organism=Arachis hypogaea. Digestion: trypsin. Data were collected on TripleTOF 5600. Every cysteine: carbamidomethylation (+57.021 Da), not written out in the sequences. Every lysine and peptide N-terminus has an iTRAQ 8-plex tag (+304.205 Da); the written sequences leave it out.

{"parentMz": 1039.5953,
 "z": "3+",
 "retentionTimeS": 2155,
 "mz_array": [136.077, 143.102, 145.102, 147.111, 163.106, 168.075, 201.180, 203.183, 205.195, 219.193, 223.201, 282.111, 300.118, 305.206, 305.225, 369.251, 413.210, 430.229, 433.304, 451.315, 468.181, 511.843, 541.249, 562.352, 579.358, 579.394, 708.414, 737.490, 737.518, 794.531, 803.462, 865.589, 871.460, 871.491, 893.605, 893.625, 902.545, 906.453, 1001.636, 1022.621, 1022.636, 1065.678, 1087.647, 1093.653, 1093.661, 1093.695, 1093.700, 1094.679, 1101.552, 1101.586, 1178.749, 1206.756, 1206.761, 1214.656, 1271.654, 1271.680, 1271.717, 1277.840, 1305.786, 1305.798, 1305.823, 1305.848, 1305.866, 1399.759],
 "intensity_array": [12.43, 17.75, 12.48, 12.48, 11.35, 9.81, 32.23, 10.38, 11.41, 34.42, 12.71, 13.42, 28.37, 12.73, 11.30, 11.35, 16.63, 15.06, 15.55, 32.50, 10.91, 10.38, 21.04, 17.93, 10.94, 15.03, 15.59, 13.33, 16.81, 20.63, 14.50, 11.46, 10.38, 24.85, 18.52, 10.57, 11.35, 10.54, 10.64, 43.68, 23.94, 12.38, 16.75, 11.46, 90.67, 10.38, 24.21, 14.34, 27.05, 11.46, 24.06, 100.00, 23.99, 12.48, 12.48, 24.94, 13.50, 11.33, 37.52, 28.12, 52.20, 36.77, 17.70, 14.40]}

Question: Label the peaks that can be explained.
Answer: y1 451.315, y3 708.414, y4 871.491, y6 1101.586, y7 1214.656, y8 1271.680, y9 1399.759, y13++ 906.453, b1 737.518, b2 794.531, b3 893.605, b4 1022.636, b5 1093.695, b6 1206.761, b7 1305.823, y1-H2O 433.304, y2-NH3 562.352, a7 1277.840, int(PSD) 300.118, immonium Y 136.077

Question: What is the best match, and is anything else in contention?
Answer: KGVEALVPSDLQGLTEYEQK 0.99

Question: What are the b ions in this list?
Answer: b1, b2, b3, b4, b5, b6 and b7.

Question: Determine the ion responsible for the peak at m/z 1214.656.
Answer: The signal at m/z 1214.656 is annotated y7: the last 7 residues (LTEYEQK), charge 1+.

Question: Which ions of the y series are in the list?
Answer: y1, y3, y4, y6, y7, y8, y9 and y13.